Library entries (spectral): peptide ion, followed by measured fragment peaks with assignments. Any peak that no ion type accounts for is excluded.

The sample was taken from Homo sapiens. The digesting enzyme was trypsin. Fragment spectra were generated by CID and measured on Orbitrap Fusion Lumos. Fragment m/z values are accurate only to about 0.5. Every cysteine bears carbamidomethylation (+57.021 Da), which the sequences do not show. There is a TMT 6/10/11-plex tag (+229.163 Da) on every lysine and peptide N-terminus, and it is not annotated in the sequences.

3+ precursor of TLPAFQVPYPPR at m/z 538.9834
315.26	23	y5 2+
364.63	2	y6 2+
369.19	5	y3
444.32	31	b2 or b6 2+
493.94	100	b7 2+
629.33	57	y5
630.30	13	y5 13C
728.43	3	y6
729.39	1	y6 13C
887.51	5	b6
888.44	2	b6 13C
986.58	9	b7
987.50	3	b7 13C
Estimated confidence: near certain